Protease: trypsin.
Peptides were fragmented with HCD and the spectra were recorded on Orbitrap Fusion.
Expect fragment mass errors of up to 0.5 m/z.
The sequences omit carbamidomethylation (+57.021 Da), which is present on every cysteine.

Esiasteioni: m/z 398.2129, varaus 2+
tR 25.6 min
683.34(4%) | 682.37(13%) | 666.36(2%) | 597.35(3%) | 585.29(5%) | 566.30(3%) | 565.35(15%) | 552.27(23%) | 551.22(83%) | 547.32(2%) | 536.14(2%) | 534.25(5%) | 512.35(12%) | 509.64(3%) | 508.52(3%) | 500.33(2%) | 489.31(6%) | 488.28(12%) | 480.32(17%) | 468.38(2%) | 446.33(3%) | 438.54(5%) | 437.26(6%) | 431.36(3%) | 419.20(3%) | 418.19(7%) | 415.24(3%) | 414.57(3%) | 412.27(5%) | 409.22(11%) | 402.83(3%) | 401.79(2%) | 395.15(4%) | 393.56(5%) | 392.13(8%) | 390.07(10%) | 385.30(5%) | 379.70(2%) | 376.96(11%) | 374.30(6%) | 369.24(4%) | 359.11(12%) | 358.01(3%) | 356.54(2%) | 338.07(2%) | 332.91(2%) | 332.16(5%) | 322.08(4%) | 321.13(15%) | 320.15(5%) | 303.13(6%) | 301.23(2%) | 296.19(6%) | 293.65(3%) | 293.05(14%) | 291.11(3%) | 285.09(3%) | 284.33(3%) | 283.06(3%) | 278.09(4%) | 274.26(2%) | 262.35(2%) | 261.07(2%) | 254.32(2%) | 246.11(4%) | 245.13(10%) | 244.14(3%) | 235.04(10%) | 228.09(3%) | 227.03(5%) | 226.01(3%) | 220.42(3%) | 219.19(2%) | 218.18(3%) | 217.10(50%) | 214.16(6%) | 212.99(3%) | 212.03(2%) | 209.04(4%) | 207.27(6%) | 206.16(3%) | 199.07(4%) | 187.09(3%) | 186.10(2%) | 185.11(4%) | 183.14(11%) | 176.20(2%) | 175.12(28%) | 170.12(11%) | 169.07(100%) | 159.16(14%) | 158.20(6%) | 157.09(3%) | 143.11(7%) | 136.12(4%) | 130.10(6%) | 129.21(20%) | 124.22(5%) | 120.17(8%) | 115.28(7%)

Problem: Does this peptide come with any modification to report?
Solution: No, none.

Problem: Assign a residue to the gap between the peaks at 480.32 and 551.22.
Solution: The residue matching the gap of 70.90 is alanine (A), residue mass 71.04.

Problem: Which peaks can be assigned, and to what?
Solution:
175.12: y1 +R
409.22: y3 +AY
480.32: y4 +A
551.22: y5 +A
682.37: y6 +M
245.13: b2 +LM
321.13: y2-NH3
392.13: y3-NH3
369.24: b4-H2O
217.10: a2
136.12: imm(Y)
552.27: y5 M+1
683.34: y6 M+1

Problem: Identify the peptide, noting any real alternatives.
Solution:
* LMAAAYR 99%